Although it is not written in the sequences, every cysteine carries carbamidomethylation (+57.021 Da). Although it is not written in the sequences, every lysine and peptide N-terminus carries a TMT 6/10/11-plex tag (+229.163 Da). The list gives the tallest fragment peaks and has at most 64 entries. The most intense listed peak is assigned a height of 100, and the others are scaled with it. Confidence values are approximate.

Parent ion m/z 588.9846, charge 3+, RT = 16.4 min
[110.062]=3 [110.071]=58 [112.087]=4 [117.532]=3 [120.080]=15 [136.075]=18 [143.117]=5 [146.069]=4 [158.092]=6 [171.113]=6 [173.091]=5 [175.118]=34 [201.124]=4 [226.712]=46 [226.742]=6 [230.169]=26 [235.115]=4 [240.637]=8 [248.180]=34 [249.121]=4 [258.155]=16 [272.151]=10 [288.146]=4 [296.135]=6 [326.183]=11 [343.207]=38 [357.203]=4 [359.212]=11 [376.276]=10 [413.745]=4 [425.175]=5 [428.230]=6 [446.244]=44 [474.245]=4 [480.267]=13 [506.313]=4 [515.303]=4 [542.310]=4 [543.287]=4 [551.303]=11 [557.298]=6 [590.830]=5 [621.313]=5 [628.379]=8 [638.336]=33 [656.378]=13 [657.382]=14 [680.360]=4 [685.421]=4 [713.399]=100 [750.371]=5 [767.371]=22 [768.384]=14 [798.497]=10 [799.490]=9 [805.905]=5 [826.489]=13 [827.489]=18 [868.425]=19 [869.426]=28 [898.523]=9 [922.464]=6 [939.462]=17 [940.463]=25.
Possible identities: {"ESPLGLATESAHPAR": "secure, 99%"}
PTMs: only the fixed ones
Monoisotopic mass: 1763.9369 Da
Explained intensity: 63%
Bonds covered: 12 of 14
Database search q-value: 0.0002
Stretches of unproven order: P3-L4, P13-A14
Identified fragments:
[110.062]=3 [none] [110.071]=58 [imm H] [112.087]=4 [imm R-NH3] [117.532]=3 [none] [120.080]=15 [none] [136.075]=18 [none] [143.117]=5 [internal-LG-CO] [146.069]=4 [none] [158.092]=6 [y1-NH3] [171.113]=6 [internal-LG] [173.091]=5 [internal-AT] [175.118]=34 [y1] [201.124]=4 [none] [226.712]=46 [none] [226.742]=6 [none] [230.169]=26 [tag ion] [235.115]=4 [internal-HP] [240.637]=8 [y4++] [248.180]=34 [none] [249.121]=4 [none] [258.155]=16 [none] [272.151]=10 [none] [288.146]=4 [none] [296.135]=6 [internal-SAH] [326.183]=11 [y3-NH3] [343.207]=38 [y3] [357.203]=4 [none] [359.212]=11 [b1] [376.276]=10 [none] [413.745]=4 [none] [425.175]=5 [internal-ESAH] [428.230]=6 [b2-H2O] [446.244]=44 [b2] [474.245]=4 [none] [480.267]=13 [y4] [506.313]=4 [none] [515.303]=4 [a3] [542.310]=4 [none] [543.287]=4 [none] [551.303]=11 [y5] [557.298]=6 [none] [590.830]=5 [none] [621.313]=5 [y6-NH3] [628.379]=8 [a4] [638.336]=33 [y6] [656.378]=13 [b4] [657.382]=14 [none] [680.360]=4 [none] [685.421]=4 [none] [713.399]=100 [b5] [750.371]=5 [none] [767.371]=22 [y7] [768.384]=14 [y7 M+1] [798.497]=10 [a6] [799.490]=9 [a6 M+1] [805.905]=5 [none] [826.489]=13 [b6] [827.489]=18 [none] [868.425]=19 [y8] [869.426]=28 [none] [898.523]=9 [none] [922.464]=6 [none] [939.462]=17 [y9] [940.463]=25 [none].

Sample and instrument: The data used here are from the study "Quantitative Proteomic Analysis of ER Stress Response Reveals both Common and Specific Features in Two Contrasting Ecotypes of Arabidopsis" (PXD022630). The sample material stems from Arabidopsis thaliana. Experimental condition: material: whole seedlings. Enzyme: trypsin. Acquisition details: instrument Q Exactive, fragmentation HCD.